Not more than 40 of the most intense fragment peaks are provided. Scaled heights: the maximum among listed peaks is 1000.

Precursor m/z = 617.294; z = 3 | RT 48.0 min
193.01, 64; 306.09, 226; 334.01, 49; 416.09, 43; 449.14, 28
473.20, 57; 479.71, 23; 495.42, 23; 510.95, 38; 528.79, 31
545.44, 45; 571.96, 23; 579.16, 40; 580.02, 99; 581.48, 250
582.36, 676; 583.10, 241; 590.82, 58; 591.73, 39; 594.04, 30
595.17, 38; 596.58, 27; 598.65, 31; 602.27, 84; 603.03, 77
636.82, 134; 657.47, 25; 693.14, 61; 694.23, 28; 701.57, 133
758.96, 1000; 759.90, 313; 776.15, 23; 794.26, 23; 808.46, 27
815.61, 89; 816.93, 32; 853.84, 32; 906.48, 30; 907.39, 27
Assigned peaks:
416.09,y4
657.47,y6
579.16,y10^2
636.82,y11^2
701.57,y12^2
758.96,y13^2
815.61,y14^2
334.01,b2
449.14,b3
693.14,b5
193.01,a1
306.09,a2
694.23,b5 M+1
Best candidate: (cam)-YLDEDTVYHLQPSGR
Assignment confidence: 85%
Alternatives: -
Intensity explained: 44% | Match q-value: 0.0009 | Precursor neutral mass: 1848.860 Da | Order not fixed by the main ion series: T6-H9, L10-Q11, P12-R15

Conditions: Proteolysis was carried out with trypsin. Fragmentation was carried out by CID. The fragment scans are low resolution (about ±0.5 m/z).